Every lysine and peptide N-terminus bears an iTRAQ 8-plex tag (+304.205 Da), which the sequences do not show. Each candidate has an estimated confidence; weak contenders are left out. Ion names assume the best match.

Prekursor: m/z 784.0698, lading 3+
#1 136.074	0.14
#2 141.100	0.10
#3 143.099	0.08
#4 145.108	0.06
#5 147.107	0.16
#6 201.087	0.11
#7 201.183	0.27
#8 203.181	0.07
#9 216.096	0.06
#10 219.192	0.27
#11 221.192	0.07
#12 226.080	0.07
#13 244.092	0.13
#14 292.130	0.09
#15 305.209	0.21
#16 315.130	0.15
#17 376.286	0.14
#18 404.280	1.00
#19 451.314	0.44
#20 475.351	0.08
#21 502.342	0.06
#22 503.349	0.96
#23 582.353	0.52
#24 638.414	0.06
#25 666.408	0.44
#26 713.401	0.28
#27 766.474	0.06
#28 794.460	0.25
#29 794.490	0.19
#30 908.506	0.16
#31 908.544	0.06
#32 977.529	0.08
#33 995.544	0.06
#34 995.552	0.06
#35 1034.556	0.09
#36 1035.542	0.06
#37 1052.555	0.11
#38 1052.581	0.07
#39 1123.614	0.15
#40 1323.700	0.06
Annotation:
451.314: y1
582.353: y2
713.401: y3
404.280: b1
503.349: b2
666.408: b3
794.460: b4
908.506: b5
995.544: b6
1052.555: b7
1123.614: b8
1323.700: b10
977.529: b6-H2O
1034.556: b7-H2O
1035.542: b7-NH3
376.286: a1
475.351: a2
638.414: a3
766.474: a4
201.087: internal AE
216.096: internal SGA
226.080: internal NE-H2O
244.092: internal NE
292.130: internal YQ
315.130: internal EAN
136.074: Y immonium
305.209: whole tag
Candidates:
  VVYQNSGAEANEAMMK [99%]
Modified residues: only the fixed ones
Elemental formula: C86[13C]14H164N26[15N]2O32S2
Calculated monoisotopic mass: 2349.1918 Da
Precursor mass error: -1.8 ppm
Explained intensity: 80%
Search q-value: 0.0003
From protein: Ornithine aminotransferase (TEU_02055, A0A097QRX2)
Protein positions: 118-133
Organism: Thermococcus eurythermalis
Residues whose order the peaks leave open: E9-A10, N11-A13

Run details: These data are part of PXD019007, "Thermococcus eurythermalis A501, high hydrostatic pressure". The sample was sourced from Thermococcus eurythermalis. Digestion protease: trypsin. Mass spectrometer used: TripleTOF 5600.